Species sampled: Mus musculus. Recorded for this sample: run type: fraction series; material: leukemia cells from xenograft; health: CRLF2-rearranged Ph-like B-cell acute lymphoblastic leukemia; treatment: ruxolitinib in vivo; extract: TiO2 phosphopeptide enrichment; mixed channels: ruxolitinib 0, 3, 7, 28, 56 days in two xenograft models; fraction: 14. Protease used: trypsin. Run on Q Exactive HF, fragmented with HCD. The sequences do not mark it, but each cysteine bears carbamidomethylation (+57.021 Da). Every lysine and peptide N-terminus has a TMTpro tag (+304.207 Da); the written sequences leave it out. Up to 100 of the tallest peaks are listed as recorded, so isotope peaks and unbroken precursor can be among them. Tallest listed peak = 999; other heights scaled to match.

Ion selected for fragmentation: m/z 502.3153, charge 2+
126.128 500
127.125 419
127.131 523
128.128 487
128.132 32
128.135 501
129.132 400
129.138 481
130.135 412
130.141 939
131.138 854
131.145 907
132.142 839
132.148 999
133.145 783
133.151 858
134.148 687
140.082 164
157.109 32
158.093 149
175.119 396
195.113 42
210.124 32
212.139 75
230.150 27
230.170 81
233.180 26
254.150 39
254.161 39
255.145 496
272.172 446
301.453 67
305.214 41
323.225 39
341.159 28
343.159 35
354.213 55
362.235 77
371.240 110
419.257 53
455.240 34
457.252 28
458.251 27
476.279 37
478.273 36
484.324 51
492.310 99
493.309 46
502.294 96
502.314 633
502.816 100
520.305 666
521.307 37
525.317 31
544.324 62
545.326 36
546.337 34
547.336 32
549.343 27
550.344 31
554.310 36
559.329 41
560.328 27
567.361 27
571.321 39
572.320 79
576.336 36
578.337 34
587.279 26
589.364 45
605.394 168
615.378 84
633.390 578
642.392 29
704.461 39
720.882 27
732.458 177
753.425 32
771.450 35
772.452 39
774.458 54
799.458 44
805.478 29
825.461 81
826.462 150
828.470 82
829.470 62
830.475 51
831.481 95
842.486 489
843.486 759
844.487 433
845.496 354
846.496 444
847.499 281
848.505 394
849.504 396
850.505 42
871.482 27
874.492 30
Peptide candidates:
  GGTIVPR, probability 0.99
Mods: only the fixed ones
Mass error: +1.4 ppm
Cleavages seen: 6 of 6
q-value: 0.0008
Neutral mass: 1002.616 Da
Residues whose order the peaks leave open: none
Annotated peaks: 175.119: y1 +R, 272.172: y2 +P, 371.240: y3 +V, 484.324: y4 +I, 642.392: y6 +GT, 362.235: b1 +G, 419.257: b2 +G, 520.305: b3 +T, 633.390: b4 +I, 732.458: b5 +V, 157.109: y1-H2O, 158.093: y1-NH3, 254.161: y2-H2O, 255.145: y2-NH3, 354.213: y3-NH3, 567.361: y5-H2O, 615.378: b4-H2O, 492.310: a3, 605.394: a4, 704.461: a5, 502.314: prec++, 305.214: intact tag, 126.128: reporter ion, 127.125: reporter ion, 127.131: reporter ion, 128.128: reporter ion, 128.132: reporter ion, 128.135: reporter ion, 129.132: reporter ion, 129.138: reporter ion, 130.135: reporter ion, 130.141: reporter ion, 131.138: reporter ion, 131.145: reporter ion, 132.142: reporter ion, 132.148: reporter ion, 133.145: reporter ion, 133.151: reporter ion, 134.148: reporter ion, 493.309: a3 isotope, 502.816: prec++ isotope, 521.307: b3 isotope